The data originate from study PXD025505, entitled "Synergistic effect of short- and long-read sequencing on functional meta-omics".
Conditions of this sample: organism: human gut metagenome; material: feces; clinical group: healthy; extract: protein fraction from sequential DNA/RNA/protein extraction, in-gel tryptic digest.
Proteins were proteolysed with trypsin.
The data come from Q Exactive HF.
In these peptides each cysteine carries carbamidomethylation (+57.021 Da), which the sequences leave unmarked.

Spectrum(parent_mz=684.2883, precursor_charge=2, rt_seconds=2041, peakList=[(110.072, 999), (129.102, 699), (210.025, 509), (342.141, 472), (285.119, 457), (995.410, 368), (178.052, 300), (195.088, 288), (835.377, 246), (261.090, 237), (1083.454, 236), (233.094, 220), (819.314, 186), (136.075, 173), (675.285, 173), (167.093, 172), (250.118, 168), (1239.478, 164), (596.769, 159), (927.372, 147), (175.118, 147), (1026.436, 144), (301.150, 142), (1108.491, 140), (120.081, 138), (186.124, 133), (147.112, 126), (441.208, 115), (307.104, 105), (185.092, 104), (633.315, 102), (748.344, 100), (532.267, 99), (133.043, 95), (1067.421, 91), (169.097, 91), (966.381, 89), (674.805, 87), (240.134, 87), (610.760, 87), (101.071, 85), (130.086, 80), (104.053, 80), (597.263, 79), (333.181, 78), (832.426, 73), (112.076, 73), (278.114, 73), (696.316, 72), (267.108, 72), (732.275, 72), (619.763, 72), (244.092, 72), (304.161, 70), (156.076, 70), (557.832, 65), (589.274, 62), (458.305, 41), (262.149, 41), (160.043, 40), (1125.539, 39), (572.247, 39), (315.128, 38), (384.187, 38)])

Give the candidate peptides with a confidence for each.
KGDTFSCMVGHE - 99%

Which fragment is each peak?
{"y2": 285.119, "y3": 342.141, "y4": 441.208, "y5": 572.247, "y6": 732.275, "y7": 819.314, "y8": 966.381, "y9": 1067.421, "y11": 1239.478, "b2": 186.124, "b3": 301.150, "b8": 927.372, "b9": 1026.436, "b10": 1083.454, "b11²⁺": 610.760, "y2-H2O": 267.108, "b2-NH3": 169.097, "b4-H2O": 384.187, "precursor-H2O²⁺": 675.285, "internal GH-CO": 167.093, "internal GH": 195.088, "imm(M)": 104.053, "imm(H)": 110.072, "imm(F)": 120.081, "imm(C(cam))": 133.043}

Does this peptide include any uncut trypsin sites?
1 skipped, after K1.

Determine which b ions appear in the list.
b2, b3, b8, b9, b10 and b11.

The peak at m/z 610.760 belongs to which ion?
m/z 610.760: b11²⁺, the first 11 residues (KGDTFSCMVGH), charge 2+.